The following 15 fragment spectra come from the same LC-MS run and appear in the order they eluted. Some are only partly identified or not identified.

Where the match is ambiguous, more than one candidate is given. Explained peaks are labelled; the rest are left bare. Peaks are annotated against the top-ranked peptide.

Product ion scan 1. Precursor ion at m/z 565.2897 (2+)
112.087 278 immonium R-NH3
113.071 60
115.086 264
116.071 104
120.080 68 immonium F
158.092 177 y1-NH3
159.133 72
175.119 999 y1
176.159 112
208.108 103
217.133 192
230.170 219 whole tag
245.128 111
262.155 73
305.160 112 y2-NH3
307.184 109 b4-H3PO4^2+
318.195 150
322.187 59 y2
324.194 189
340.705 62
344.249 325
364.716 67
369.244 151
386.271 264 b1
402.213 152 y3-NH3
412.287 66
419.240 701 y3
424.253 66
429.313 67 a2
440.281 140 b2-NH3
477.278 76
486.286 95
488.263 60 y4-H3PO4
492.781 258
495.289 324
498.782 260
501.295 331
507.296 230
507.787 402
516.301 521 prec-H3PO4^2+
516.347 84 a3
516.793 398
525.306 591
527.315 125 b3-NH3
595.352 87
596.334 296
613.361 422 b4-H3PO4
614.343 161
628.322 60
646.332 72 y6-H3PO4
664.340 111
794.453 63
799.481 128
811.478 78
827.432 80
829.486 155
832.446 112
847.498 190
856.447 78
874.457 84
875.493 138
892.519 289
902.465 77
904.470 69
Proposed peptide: [+229.1629]-RASS[+79.9663]PFR, 98%
PTMs: a TMT 6/10/11-plex tag on the N-terminus and phosphorylation on S4; Chemical formula: C43[13C]4H78N14[15N]O15P; Precursor error: +0.4 ppm; Residues the ladder does not order: A2-S4

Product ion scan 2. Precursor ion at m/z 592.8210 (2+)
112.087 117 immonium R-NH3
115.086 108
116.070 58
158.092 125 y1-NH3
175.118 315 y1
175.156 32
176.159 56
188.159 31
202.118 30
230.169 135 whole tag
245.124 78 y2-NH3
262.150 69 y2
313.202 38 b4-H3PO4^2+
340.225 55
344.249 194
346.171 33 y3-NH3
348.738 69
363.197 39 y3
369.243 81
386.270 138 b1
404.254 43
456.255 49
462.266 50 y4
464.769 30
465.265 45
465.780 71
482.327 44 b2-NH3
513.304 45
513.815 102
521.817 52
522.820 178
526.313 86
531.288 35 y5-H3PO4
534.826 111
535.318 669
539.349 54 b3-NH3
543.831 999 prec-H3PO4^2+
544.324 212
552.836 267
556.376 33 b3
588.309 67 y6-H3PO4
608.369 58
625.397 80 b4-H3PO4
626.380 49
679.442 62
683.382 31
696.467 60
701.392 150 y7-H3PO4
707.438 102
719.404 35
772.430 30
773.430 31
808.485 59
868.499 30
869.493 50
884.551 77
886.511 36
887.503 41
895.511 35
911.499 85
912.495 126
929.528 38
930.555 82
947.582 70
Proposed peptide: [+229.1629]-RIGS[+79.9663]VTSR, 99%
PTMs: a TMT 6/10/11-plex tag on the N-terminus and phosphorylation on S4; Chemical formula: C43[13C]4H87N15[15N]O17P; Precursor error: -0.2 ppm; Residues the ladder does not order: I2-G3

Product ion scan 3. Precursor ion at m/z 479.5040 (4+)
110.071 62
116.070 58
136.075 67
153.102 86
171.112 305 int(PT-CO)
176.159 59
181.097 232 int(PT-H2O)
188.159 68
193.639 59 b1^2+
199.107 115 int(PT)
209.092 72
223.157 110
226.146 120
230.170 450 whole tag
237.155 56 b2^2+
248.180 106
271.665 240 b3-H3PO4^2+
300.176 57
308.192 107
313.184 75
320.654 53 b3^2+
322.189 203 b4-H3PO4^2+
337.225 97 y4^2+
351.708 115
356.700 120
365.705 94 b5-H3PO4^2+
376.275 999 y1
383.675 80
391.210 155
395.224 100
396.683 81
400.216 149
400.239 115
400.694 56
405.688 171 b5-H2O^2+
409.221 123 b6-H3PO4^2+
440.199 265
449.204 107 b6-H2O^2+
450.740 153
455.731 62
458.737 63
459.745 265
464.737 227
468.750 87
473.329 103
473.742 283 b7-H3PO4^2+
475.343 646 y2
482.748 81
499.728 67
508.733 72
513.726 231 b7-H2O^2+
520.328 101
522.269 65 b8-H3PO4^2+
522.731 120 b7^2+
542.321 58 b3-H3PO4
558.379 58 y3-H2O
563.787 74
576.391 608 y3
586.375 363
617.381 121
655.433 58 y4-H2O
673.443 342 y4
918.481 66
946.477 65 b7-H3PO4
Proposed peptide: [+229.1629]-RSS[+79.9663]TSSEPTPTVK[+229.1629], 85% or [+229.1629]-RS[+79.9663]STSSEPTPTVK[+229.1629], 15%
The peaks do not settle the modification site.
PTMs: a TMT 6/10/11-plex tag on the N-terminus, phosphorylation on S3 and a TMT 6/10/11-plex tag on K13; Chemical formula: C72[13C]8H138N19[15N]2O30P; Precursor error: +0.2 ppm; Residues the ladder does not order: T4-E7, P8-T9

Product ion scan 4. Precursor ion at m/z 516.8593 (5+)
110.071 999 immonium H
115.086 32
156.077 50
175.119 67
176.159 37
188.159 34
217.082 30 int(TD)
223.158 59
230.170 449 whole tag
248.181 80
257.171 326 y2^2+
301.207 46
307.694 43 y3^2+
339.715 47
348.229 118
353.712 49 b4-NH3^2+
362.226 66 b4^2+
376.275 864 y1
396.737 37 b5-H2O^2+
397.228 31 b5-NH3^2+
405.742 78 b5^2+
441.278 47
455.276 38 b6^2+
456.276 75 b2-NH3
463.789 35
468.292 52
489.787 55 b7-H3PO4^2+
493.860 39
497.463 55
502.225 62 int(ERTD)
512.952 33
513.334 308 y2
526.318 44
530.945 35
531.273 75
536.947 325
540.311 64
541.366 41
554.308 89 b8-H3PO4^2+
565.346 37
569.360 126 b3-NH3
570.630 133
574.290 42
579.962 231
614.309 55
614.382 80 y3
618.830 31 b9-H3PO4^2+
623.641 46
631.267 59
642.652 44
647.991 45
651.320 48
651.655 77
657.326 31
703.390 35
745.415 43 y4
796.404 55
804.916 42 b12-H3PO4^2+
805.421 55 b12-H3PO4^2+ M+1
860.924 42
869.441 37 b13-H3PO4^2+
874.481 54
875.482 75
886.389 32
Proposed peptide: [+229.1629]-RSLHSVS[+79.9663]EERTDEMTHK[+229.1629], 90% or [+229.1629]-RSLHS[+79.9663]VSEERTDEMTHK[+229.1629], 10%
The peaks do not settle the modification site.
PTMs: a TMT 6/10/11-plex tag on the N-terminus, phosphorylation on S7 and a TMT 6/10/11-plex tag on K17; Chemical formula: C98[13C]8H177N30[15N]2O38PS; Precursor error: +1.2 ppm; Residues the ladder does not order: R1-H4, S7-E13

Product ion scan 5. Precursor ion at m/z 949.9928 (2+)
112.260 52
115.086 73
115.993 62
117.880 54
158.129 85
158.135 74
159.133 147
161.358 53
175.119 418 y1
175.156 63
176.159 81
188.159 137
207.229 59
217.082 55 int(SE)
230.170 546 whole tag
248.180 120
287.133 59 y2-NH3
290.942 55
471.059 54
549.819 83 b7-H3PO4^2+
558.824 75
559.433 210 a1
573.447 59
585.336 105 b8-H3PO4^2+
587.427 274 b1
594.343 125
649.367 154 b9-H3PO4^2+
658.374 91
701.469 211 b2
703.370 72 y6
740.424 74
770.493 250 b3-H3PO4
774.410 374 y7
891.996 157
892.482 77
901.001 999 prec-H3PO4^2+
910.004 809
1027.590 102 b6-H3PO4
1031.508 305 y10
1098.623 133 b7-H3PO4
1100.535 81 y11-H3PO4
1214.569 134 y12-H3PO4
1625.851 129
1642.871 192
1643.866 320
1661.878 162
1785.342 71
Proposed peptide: [+229.1629]-K[+229.1629]NS[+79.9663]GAEAAQLSER, 99%
PTMs: a TMT 6/10/11-plex tag on the N-terminus, a TMT 6/10/11-plex tag on K1 and phosphorylation on S3; Chemical formula: C70[13C]8H134N21[15N]2O29P; Precursor error: +2.4 ppm; Residues the ladder does not order: G4-E6, A8-E12

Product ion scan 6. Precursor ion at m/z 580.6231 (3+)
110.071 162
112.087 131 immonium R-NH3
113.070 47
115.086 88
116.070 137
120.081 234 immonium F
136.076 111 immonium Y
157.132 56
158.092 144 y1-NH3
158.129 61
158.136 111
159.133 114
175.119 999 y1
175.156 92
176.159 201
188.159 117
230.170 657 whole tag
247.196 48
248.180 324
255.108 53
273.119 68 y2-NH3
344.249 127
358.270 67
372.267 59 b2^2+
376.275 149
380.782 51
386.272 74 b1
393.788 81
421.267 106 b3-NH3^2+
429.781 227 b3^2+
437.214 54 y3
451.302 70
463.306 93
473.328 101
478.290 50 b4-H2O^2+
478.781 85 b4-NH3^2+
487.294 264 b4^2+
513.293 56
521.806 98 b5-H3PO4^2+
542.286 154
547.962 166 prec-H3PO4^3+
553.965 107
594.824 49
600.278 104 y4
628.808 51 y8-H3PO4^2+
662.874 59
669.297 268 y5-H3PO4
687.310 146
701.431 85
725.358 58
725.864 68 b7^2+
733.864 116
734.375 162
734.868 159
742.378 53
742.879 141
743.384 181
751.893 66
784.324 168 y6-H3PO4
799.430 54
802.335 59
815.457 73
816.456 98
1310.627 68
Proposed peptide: [+229.1629]-RK[+229.1629]DDS[+79.9663]YFDR, 99%
PTMs: a TMT 6/10/11-plex tag on the N-terminus, a TMT 6/10/11-plex tag on K2 and phosphorylation on S5; Chemical formula: C67[13C]8H117N18[15N]2O25P; Precursor error: +1.7 ppm; Residues the ladder does not order: none

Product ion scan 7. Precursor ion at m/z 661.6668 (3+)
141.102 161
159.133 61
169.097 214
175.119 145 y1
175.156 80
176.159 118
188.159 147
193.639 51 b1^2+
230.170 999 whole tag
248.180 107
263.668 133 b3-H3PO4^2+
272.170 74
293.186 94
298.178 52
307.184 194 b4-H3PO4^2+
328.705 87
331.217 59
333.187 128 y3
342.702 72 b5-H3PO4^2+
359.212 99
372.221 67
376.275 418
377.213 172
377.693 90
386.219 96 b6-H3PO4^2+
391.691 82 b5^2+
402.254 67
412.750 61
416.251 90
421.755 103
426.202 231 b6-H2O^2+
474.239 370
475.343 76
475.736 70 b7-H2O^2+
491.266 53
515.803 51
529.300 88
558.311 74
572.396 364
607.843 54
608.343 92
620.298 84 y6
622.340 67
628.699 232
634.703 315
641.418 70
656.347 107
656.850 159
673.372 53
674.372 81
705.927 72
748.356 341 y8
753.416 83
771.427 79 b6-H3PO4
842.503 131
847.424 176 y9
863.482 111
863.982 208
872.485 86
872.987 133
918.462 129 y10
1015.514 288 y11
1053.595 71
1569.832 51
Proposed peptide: [+229.1629]-RAS[+79.9663]SASVPAVGASAEGTR, 90% or [+229.1629]-RASS[+79.9663]ASVPAVGASAEGTR, 5%
The peaks do not settle the modification site.
PTMs: a TMT 6/10/11-plex tag on the N-terminus and phosphorylation on S3; Chemical formula: C75[13C]4H137N25[15N]O31P; Precursor error: +0.0 ppm; Residues the ladder does not order: A2-A5, S6-V7, G11-A12, S13-E15, G16-T17

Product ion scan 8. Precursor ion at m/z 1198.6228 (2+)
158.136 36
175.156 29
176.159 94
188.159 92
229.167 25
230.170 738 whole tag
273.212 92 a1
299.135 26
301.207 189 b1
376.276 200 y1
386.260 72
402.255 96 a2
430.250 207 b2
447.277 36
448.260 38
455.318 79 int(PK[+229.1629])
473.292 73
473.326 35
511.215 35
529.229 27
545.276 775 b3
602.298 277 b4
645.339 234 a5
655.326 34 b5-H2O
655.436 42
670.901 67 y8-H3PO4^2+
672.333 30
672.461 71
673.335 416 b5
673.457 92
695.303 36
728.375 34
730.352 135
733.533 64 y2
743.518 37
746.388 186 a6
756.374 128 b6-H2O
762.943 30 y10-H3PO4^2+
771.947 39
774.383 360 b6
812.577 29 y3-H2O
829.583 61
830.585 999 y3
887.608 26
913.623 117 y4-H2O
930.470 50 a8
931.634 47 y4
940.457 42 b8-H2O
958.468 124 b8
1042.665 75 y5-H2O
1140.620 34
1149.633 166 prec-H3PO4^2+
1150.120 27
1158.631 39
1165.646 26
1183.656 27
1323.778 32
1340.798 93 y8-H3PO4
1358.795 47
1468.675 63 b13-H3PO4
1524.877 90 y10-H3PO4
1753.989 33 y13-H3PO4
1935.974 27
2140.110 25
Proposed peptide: [+229.1629]-AEDGATPSPS[+79.9663]NETPK[+229.1629]K[+229.1629], 55% or [+229.1629]-AEDGATPSPSNET[+79.9663]PK[+229.1629]K[+229.1629], 35% or [+229.1629]-AEDGATPS[+79.9663]PSNETPK[+229.1629]K[+229.1629], 5%
The peaks do not settle the modification site.

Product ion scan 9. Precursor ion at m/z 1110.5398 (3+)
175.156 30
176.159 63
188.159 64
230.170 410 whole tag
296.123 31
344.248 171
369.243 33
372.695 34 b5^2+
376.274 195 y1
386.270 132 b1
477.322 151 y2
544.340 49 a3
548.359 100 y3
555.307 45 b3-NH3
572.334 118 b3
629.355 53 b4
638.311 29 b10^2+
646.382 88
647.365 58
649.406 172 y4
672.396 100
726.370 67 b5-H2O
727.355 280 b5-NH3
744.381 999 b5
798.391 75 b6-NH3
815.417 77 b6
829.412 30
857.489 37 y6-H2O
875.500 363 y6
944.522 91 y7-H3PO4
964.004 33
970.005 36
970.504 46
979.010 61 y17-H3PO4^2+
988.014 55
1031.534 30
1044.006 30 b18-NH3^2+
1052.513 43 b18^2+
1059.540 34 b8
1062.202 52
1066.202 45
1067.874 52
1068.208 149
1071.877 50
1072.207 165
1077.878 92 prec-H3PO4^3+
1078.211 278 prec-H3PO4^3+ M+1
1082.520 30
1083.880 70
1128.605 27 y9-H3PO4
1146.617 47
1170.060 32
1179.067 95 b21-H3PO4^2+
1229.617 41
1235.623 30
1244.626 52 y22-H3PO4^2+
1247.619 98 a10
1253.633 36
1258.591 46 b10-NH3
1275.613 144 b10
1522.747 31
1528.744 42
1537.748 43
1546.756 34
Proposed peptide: [+229.1629]-RGEGDAPFSEPGTTSTQRPSS[+79.9663]PETATK[+229.1629], 90%
PTMs: a TMT 6/10/11-plex tag on the N-terminus, phosphorylation on S21 and a TMT 6/10/11-plex tag on K27; Chemical formula: C131[13C]8H224N37[15N]2O53P; Precursor error: -0.1 ppm; Residues the ladder does not order: G2-E3, P7-F8, S9-E10, P11-R18, P19-S21, P22-E23

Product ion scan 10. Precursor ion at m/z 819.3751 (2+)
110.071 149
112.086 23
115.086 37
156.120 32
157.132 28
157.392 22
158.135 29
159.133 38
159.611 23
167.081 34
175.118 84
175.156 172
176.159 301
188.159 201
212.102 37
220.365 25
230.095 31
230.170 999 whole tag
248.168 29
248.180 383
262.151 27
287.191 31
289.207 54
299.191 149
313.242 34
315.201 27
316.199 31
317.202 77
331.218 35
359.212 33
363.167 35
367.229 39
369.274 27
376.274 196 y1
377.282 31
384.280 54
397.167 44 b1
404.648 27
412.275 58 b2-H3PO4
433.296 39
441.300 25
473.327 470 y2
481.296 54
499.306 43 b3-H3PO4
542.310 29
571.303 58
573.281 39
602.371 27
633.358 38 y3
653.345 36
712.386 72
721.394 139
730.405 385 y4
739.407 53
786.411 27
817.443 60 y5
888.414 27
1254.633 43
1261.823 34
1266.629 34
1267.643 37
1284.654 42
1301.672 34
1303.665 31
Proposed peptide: [+229.1629]-S[+79.9663]LSGS[+79.9663]SPC[+57.0215]PK[+229.1629], 85% or [+229.1629]-S[+79.9663]LSGSS[+79.9663]PC[+57.0215]PK[+229.1629], 5%
The peaks do not settle the modification site.
PTMs: a TMT 6/10/11-plex tag on the N-terminus, phosphorylation on S1, phosphorylation on S5, carbamidomethylation on C8 and a TMT 6/10/11-plex tag on K10; Chemical formula: C57[13C]8H112N14[15N]2O26P2S; Precursor error: +1.1 ppm; Residues the ladder does not order: L2-S5

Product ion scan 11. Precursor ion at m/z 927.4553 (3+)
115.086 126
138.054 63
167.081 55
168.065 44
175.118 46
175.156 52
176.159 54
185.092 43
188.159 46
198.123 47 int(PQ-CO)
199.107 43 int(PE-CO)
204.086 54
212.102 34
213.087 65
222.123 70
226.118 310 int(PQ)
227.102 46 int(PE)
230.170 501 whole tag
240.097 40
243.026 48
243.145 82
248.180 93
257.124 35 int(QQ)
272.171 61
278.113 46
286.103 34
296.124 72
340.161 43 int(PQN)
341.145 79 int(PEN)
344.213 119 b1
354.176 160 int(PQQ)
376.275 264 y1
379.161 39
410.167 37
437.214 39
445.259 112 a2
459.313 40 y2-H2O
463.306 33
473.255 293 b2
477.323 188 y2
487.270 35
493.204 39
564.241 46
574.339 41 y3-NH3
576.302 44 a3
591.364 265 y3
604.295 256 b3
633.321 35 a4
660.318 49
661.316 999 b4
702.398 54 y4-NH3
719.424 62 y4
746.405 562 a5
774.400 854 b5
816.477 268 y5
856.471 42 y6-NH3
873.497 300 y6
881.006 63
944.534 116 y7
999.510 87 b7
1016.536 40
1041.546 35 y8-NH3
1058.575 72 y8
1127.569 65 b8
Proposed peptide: [+229.1629]-NEMGIPQQTTS[+79.9663]PENAGPQNTK[+229.1629], 65% or [+229.1629]-NEMGIPQQTT[+79.9663]SPENAGPQNTK[+229.1629], 15% or [+229.1629]-NEMGIPQQT[+79.9663]TSPENAGPQNTK[+229.1629], 10%
The peaks do not settle the modification site.

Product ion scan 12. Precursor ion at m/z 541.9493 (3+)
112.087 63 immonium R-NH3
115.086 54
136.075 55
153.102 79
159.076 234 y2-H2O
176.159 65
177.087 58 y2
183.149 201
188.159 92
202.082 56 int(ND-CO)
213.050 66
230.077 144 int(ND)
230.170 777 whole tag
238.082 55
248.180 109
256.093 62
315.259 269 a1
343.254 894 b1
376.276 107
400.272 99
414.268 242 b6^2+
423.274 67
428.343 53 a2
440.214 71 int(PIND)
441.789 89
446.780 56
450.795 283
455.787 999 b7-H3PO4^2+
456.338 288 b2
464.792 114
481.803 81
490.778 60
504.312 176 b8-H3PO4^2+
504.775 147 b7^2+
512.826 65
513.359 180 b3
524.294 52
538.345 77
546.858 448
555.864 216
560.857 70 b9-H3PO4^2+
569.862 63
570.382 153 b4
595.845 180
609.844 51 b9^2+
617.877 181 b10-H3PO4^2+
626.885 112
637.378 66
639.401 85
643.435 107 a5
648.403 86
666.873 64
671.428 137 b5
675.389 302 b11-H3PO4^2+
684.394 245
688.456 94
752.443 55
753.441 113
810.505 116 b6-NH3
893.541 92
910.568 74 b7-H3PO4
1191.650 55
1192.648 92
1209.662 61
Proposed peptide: [+229.1629]-LLGGTRT[+79.9663]PINDAS, 99%
PTMs: a TMT 6/10/11-plex tag on the N-terminus and phosphorylation on T7; Chemical formula: C63[13C]4H116N18[15N]O25P; Precursor error: +1.8 ppm; Residues the ladder does not order: P8-I9, N10-D11, A12-S13

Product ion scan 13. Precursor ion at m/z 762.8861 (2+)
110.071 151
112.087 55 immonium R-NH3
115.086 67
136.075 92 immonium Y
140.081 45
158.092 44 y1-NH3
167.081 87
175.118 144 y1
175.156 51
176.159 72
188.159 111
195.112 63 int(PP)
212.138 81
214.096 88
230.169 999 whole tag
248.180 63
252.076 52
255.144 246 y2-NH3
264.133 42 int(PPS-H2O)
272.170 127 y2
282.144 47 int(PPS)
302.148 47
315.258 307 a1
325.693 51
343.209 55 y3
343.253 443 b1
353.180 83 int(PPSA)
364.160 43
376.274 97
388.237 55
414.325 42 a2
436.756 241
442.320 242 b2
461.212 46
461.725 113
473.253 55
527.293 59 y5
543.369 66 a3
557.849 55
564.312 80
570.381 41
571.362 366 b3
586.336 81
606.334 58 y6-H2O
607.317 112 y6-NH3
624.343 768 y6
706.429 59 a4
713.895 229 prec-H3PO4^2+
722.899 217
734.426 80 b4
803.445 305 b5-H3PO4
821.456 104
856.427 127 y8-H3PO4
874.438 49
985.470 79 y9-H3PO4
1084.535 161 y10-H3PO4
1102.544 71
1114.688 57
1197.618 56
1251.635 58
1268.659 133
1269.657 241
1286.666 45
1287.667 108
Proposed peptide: [+229.1629]-IVEYS[+79.9663]PPSAPR, 99%
PTMs: a TMT 6/10/11-plex tag on the N-terminus and phosphorylation on S5; Chemical formula: C63[13C]4H107N15[15N]O22P; Precursor error: -0.8 ppm; Residues the ladder does not order: P7-S8

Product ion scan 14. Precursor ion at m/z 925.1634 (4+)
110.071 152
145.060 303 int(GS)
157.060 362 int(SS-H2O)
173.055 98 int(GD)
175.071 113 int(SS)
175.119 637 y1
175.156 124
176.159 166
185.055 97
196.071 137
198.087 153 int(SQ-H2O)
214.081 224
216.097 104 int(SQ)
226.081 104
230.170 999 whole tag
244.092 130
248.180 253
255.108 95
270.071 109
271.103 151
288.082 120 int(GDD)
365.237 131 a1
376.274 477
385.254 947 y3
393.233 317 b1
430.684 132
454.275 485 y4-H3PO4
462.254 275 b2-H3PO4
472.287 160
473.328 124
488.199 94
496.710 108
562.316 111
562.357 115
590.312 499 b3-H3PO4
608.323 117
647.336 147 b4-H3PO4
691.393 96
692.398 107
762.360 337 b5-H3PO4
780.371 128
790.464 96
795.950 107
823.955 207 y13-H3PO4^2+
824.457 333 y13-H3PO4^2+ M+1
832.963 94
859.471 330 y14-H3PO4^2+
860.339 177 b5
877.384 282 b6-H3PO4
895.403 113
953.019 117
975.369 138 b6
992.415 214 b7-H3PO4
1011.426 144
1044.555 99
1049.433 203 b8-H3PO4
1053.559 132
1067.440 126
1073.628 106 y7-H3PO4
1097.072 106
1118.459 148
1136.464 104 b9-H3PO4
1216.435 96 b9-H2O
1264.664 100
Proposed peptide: [+229.1629]-YS[+79.9663]QGDDDGSSSSGGSSVAGSQSTLFK[+229.1629]DS[+79.9663]PLR, 90%
PTMs: a TMT 6/10/11-plex tag on the N-terminus, phosphorylation on S2, a TMT 6/10/11-plex tag on K26 and phosphorylation on S28; Chemical formula: C141[13C]8H237N39[15N]2O64P2; Precursor error: +0.3 ppm; Residues the ladder does not order: S2-D5, D7-S28, P29-L30

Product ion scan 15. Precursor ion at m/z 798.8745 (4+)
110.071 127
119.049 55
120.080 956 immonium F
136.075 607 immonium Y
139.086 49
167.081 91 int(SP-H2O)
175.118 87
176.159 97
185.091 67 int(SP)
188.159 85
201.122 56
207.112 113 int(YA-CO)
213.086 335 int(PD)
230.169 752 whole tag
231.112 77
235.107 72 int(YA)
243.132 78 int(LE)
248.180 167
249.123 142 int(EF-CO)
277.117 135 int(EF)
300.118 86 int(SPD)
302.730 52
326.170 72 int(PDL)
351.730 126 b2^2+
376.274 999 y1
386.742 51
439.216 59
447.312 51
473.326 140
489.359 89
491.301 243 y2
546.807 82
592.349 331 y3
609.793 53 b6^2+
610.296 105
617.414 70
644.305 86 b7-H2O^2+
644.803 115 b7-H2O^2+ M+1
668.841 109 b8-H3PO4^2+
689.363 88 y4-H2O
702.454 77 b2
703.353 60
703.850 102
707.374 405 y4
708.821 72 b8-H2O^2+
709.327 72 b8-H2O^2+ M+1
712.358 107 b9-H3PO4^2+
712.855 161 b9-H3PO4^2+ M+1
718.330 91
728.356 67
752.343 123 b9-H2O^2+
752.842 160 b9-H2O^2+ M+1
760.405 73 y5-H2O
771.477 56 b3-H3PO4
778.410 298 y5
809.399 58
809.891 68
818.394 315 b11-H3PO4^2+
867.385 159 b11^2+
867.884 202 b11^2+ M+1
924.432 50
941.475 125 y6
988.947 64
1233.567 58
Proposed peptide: [+229.1629]-K[+229.1629]DS[+79.9663]EGYSESPDLEFEYADTDK[+229.1629], 75% or [+229.1629]-K[+229.1629]DSEGYS[+79.9663]ESPDLEFEYADTDK[+229.1629], 15%
The peaks do not settle the modification site.

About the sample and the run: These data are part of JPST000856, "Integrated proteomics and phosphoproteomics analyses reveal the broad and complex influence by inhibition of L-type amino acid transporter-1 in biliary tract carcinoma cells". The origin of the sample is Homo sapiens. Sample conditions: strain: KKU-213; material: biliary tract cancer cells; extract: IMAC phosphopeptide enrichment. Proteolysis was carried out with trypsin. Acquisition instrument: Q Exactive.